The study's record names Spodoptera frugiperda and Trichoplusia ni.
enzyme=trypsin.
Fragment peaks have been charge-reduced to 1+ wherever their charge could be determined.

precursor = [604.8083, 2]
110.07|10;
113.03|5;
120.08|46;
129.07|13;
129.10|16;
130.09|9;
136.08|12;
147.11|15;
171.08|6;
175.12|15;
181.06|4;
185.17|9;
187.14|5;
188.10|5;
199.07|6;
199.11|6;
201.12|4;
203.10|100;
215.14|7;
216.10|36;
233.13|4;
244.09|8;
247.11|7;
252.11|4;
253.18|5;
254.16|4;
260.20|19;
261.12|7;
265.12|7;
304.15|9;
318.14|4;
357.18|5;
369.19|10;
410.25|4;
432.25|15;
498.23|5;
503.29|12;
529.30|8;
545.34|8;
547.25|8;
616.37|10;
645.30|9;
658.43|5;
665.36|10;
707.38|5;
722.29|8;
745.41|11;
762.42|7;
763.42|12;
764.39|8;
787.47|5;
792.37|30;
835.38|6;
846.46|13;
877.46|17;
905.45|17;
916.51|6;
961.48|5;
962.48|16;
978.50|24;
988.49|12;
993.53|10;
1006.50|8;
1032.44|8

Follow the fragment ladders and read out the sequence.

Precursor m/z 604.8083 at 2+ works out to 1207.602 Da neutral mass.

The y series is read from the C-terminus and starts from water plus a proton (19.018):
y1 147.11: +128.09 = K
y2 260.20: +113.09 = L/I
y4 432.25: +172.05 = a gap that could be D + G
y5 503.29: +71.04 = A
y6 616.37: +113.08 = L/I
y7 745.41: +129.04 = E
y8 846.46: +101.05 = T
y9 993.53: +147.07 = F
Last y -> MH+ (whole peptide): 215.08 = a gap that could be N + T, or Q + S

Combined: {215.08}FTELA{172.05}LK. These steps give only the mass of each gap. L is written for L/I.

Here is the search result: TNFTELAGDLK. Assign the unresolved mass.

TN accounts for the 215.08 gap (calc. 215.091).
GD accounts for the 172.05 gap (calc. 172.048).
Calculated mass 1207.608 Da; observed 1207.602 Da.

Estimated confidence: 90%
Annotated peaks: 120.08 (imm F), 129.10 (y1-H2O), 130.09 (y1-NH3), 147.11 (y1), 188.10 (a2), 199.07 (b2-NH3), 216.10 (b2), 244.09 (internal AGD), 260.20 (y2), 357.18 (internal LAGD), 432.25 (y4), 503.29 (y5), 616.37 (y6), 745.41 (y7), 846.46 (y8), 993.53 (y9)